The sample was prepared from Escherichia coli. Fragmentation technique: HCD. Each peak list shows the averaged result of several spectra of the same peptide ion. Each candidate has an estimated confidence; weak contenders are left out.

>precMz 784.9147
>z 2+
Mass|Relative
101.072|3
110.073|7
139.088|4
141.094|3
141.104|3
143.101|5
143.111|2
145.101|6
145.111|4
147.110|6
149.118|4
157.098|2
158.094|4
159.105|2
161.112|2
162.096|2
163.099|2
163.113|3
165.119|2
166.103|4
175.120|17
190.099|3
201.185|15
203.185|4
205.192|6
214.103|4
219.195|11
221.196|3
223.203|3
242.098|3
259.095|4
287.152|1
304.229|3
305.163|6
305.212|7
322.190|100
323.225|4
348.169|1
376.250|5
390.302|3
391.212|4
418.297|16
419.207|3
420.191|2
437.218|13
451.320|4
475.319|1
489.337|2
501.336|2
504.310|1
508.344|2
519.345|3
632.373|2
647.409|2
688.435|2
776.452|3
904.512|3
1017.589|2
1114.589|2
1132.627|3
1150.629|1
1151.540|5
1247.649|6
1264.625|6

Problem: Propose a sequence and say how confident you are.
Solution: [+304.2054]-LTQEQLDN[+0.9840]FR
Match confidence: near certain

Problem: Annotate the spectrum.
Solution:
mz,ion
175.120,y1
322.190,y2
437.218,y3
1151.540,y9
418.297,b1
519.345,b2
647.409,b3
776.452,b4
904.512,b5
1017.589,b6
1132.627,b7
1247.649,b8
158.094,y1-NH3
305.163,y2-NH3
419.207,y3-H2O
420.191,y3-NH3
501.336,b2-H2O
390.302,a1
101.072,Imm-Q
305.212,tag ion

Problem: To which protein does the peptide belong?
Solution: Pyruvate dehydrogenase E1 component (aceE, P0AFG8), residues 158 to 167.

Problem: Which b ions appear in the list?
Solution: b1, b2, b3, b4, b5, b6, b7 and b8.